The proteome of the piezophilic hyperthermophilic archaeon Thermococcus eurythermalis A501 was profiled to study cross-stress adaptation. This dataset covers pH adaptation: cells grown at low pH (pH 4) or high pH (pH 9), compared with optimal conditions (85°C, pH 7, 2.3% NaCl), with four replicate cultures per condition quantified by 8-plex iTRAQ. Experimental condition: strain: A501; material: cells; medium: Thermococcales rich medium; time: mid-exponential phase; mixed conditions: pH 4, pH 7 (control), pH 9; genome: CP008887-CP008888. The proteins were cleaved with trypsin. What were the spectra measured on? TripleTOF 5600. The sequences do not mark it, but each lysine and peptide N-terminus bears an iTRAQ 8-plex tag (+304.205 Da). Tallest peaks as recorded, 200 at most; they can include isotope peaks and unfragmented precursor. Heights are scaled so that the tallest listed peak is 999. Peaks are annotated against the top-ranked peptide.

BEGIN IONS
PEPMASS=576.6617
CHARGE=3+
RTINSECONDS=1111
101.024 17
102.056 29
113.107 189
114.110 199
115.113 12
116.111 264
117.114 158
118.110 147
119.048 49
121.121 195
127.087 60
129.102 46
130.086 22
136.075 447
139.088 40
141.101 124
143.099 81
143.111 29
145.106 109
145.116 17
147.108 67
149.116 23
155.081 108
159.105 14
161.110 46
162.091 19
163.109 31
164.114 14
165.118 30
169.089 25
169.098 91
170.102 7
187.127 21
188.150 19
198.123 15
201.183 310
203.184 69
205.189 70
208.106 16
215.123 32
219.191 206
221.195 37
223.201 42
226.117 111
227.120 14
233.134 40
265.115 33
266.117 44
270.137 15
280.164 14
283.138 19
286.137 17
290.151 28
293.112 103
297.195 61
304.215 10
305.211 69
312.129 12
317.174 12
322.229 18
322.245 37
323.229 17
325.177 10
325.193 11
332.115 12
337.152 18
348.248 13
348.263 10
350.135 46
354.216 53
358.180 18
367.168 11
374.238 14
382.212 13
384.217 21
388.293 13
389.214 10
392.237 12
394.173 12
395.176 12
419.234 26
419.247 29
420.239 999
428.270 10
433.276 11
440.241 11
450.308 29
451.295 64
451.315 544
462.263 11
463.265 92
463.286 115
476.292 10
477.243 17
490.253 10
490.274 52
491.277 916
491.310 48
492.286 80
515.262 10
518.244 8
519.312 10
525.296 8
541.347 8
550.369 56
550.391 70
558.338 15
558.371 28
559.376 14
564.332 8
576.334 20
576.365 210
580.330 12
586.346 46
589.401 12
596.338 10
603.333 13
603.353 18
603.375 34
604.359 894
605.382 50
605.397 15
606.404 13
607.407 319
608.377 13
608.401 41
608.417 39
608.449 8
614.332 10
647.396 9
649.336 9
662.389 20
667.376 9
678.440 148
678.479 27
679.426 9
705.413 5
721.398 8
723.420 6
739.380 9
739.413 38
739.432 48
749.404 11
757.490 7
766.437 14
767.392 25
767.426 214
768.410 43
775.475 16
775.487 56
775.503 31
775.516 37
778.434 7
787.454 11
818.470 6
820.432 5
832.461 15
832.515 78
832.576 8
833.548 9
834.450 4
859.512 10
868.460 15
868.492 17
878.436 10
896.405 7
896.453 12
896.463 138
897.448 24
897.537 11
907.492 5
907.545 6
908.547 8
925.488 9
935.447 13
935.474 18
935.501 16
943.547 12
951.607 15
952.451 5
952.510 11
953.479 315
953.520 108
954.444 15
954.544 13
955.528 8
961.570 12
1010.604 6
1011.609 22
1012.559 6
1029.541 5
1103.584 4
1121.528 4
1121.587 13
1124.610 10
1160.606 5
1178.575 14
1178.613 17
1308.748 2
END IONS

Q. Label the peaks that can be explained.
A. {"451.315": "y1 +K", "550.391": "y2 +V", "607.407": "y3 +G", "678.440": "y4 +A", "775.503": "y5 +P", "832.515": "y6 +G", "961.570": "y7 +E", "1124.610": "y8 +Y", "1308.748": "y10 +AI", "420.239": "b1 +D", "491.277": "b2 +A", "604.359": "b3 +I", "767.426": "b4 +Y", "896.463": "b5 +E", "953.479": "b6 +G", "1121.587": "b8 +PA", "1178.613": "b9 +G", "589.401": "y3-H2O", "943.547": "y7-H2O", "586.346": "b3-H2O", "749.404": "b4-H2O", "878.436": "b5-H2O", "935.474": "b6-H2O", "1103.584": "b8-H2O", "1160.606": "b9-H2O", "392.237": "a1", "463.286": "a2", "739.432": "a4", "868.460": "a5", "925.488": "a6", "127.087": "int. GP-CO", "141.101": "int. PA-CO", "155.081": "int. GP", "169.098": "int. PA", "226.117": "int. GPA", "265.115": "int. YE-CO", "283.138": "int. GPAG", "293.112": "int. YE", "350.135": "int. YEG", "102.056": "Imm-E", "136.075": "Imm-Y", "305.211": "intact tag", "113.107": "tag reporter", "114.110": "tag reporter", "115.113": "tag reporter", "116.111": "tag reporter", "117.114": "tag reporter", "118.110": "tag reporter", "121.121": "tag reporter", "170.102": "int. PA M+1", "227.120": "int. GPA M+1", "492.286": "b2 M+1", "608.401": "y3 M+1", "608.417": "y3 M+1"}

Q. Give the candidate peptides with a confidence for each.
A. DAIYEGPAGVK
Confidence in the match: 99%

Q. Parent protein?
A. ATP-binding protein (TEU_10955, A0A097QWG2), residues 72 to 82.